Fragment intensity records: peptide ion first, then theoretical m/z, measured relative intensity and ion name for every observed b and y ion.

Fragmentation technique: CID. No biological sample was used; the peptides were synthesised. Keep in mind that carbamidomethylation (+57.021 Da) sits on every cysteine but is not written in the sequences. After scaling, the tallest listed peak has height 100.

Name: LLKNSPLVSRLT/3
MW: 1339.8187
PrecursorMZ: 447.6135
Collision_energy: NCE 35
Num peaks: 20
227.175 11 b2
233.150 14 y2
288.179 26 y5²⁺
327.203 22 b6²⁺
355.270 2 b3
383.745 44 b7²⁺
389.251 10 y3
393.248 14 y7²⁺
433.279 50 b8²⁺
476.283 99 y4
476.795 24 b9²⁺
554.846 16 b10²⁺
556.345 7 b5
557.833 44 y10²⁺
575.351 100 y5
611.388 25 b11²⁺
614.375 19 y11²⁺
653.398 5 b6
688.435 8 y6
766.482 21 b7

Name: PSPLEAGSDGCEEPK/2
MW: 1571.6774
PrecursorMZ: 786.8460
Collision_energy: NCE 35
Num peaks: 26
244.166 5 y2
373.208 1 y3
395.229 22 b4
417.669 2 y7²⁺
502.251 1 y4
524.271 7 b5
525.214 33 y10²⁺
589.735 2 y11²⁺
595.309 6 b6
646.277 2 y12²⁺
652.330 3 b7
694.804 100 y13²⁺
719.303 14 y6
738.320 7 y14²⁺
739.362 4 b8
834.330 5 y7
854.389 7 b9
921.362 6 y8
978.383 25 y9
1049.420 30 y10
1071.441 2 b11
1178.463 16 y11
1200.484 3 b12
1291.547 3 y12
1329.526 8 b13
1388.600 6 y13

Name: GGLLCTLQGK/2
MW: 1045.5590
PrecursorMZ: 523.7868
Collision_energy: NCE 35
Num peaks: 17
204.134 21 y2
228.134 27 b3
332.193 20 y3
341.218 24 b4
410.223 29 y7²⁺
445.277 11 y4
466.765 14 y8²⁺
495.276 9 y9²⁺
501.249 20 b5
546.325 29 y5
602.297 5 b6
706.355 100 y6
715.381 14 b7
819.439 40 y7
843.439 36 b8
900.461 4 b9
932.523 1 y8

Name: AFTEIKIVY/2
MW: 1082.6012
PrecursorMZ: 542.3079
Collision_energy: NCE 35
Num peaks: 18
182.081 40 y1
219.113 10 b2
281.150 10 y2
320.160 6 b3
394.234 3 y3
402.237 2 b7²⁺
433.255 16 y7²⁺
449.203 4 b4
451.771 20 b8²⁺
506.789 2 y8²⁺
522.329 10 y4
562.287 8 b5
635.413 14 y5
690.382 3 b6
764.455 10 y6
803.466 22 b7
865.503 33 y7
902.535 100 b8

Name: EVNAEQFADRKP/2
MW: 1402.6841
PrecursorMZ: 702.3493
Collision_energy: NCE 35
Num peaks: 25
229.118 4 b2
244.166 6 y2
343.161 15 b3
367.203 2 y6²⁺
400.267 100 y3
414.198 15 b4
431.233 6 y7²⁺
495.754 6 y8²⁺
515.294 17 y4
531.272 10 y9²⁺
543.241 10 b5
580.770 10 b10²⁺
586.331 27 y5
588.294 81 y10²⁺
637.828 44 y11²⁺
644.818 29 b11²⁺
671.299 46 b6
733.399 40 y6
818.368 12 b7
861.458 44 y7
889.405 17 b8
990.500 40 y8
1004.432 33 b9
1061.537 15 y9
1175.580 12 y10

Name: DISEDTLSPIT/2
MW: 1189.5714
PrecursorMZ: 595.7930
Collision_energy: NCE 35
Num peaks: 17
229.118 10 b2
233.150 10 y2
316.150 5 b3
330.202 56 y3
417.234 100 y4
445.193 8 b4
530.318 28 y5
560.220 38 b5
631.366 23 y6
661.268 13 b6
746.393 18 y7
774.352 97 b7
861.384 67 b8
875.436 8 y8
958.436 10 b9
962.468 15 y9
1071.520 46 b10

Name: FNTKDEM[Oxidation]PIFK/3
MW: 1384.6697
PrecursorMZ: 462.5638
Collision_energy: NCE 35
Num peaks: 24
147.113 1 y1
246.134 2 b4²⁺
252.663 10 y4²⁺
262.119 27 b2
294.181 7 y2
326.180 4 y5²⁺
363.166 3 b3
368.169 2 b6²⁺
390.702 3 y6²⁺
407.265 3 y3
441.687 34 b7²⁺
448.215 2 y7²⁺
504.318 51 y4
512.263 12 y8²⁺
546.755 2 b9²⁺
562.786 100 y9²⁺
606.288 3 b5
619.808 50 y10²⁺
620.289 37 b10²⁺
651.353 3 y5
735.331 3 b6
780.396 1 y6
882.366 2 b7
895.423 3 y7

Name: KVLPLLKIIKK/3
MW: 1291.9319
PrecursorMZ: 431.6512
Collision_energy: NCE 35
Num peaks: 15
147.113 11 y1
315.239 3 y5²⁺
341.255 3 b3
388.292 6 y3
453.331 3 b8²⁺
476.850 17 y8²⁺
501.376 17 y4
509.873 3 b9²⁺
533.392 26 y9²⁺
551.392 6 b5
573.920 94 b10²⁺
582.926 100 y10²⁺
629.471 6 y5
664.476 9 b6
1018.739 6 b9

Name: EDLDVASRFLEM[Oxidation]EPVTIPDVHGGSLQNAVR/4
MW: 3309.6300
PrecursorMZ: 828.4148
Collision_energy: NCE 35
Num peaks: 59
459.267 1 y4
473.188 2 b4
519.776 3 y10²⁺
554.969 1 y16³⁺
569.310 12 y11²⁺
572.256 3 b5
573.793 1 b10²⁺
587.326 16 y5
626.823 1 y12²⁺
630.334 2 y18³⁺
638.314 3 b11²⁺
643.293 2 b6
675.350 35 y13²⁺
679.346 5 y19³⁺
700.410 2 y6
711.832 6 b12²⁺
722.360 7 y20³⁺
730.325 3 b7
731.892 12 y14²⁺
760.055 2 y21³⁺
776.353 30 b13²⁺
782.416 36 y15²⁺
787.442 2 y7
804.058 2 b21³⁺
809.078 4 y22³⁺
844.464 2 y8
861.111 4 y23³⁺
871.083 1 b24³⁺
874.414 6 b15²⁺
880.476 100 y17²⁺
886.427 4 b8
890.122 8 y24³⁺
901.485 7 y9
908.778 5 b25³⁺
913.801 25 y25³⁺
924.938 2 b16²⁺
944.997 8 y18²⁺
946.824 8 y26³⁺
951.464 2 b26³⁺
981.480 4 b17²⁺
985.166 9 y27³⁺
989.478 2 b27³⁺
1013.157 1 b28³⁺
1018.515 7 y19²⁺
1022.861 5 y28³⁺
1030.006 2 b18²⁺
1033.495 5 b9
1038.544 5 y10
1046.180 1 b29³⁺
1061.203 1 y29³⁺
1083.036 6 y20²⁺
1087.520 2 b19²⁺
1137.054 2 b20²⁺
1137.612 2 y11
1146.579 9 b10
1275.622 5 b11
1349.692 4 y13
1533.787 2 y28²⁺
1551.700 4 b13